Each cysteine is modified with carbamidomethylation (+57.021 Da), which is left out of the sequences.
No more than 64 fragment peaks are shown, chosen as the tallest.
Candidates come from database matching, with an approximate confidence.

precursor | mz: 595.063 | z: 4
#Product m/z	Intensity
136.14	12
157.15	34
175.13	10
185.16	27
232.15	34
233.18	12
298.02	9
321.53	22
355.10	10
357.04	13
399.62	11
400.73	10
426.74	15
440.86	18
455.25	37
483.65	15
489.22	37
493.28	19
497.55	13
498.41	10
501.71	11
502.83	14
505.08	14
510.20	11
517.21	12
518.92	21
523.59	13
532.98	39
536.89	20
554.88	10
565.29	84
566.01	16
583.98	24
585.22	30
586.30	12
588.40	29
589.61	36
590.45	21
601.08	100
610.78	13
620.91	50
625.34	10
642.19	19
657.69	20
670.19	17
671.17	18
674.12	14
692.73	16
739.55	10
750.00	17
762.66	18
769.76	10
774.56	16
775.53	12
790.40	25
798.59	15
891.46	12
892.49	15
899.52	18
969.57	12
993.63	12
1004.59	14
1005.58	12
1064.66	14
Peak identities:
m/z 175.13: y1
m/z 232.15: y2
m/z 505.08: y5
m/z 642.19: y6
m/z 426.74: y8(2+)
m/z 455.25: y9(2+)
m/z 536.89: y10(2+)
m/z 565.29: y11(2+)
m/z 601.08: y12(2+)
m/z 657.69: y13(2+)
m/z 692.73: y14(2+)
m/z 440.86: b8(2+)
m/z 993.63: b9
m/z 497.55: b9(2+)
m/z 532.98: b10(2+)
m/z 589.61: b11(2+)
m/z 157.15: y1-H2O
m/z 891.46: y9-H2O
m/z 1064.66: b10 or b21-H2O(2+)
m/z 136.14: immonium Y
Call: LKSHTSEPLAIAGYGPLHASDGR
Estimated confidence: 0.99
Modified residues: none; Share of listed intensity explained: 43%; Bond coverage: 12 of 22; From protein: Ribosome maturation factor RimM (rimM, A9W0G2); Organism: Methylorubrum extorquens; Precursor neutral mass: 2376.223 Da; Residues the ladder does not order: L1-P8, P16-L17, A19-D21

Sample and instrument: The sample comes from Methylorubrum extorquens PA1. Proteins were cut into peptides with trypsin. For these measurements the instrument was Orbitrap Fusion and fragmentation was done by HCD. Fragment m/z values are accurate only to about 0.5.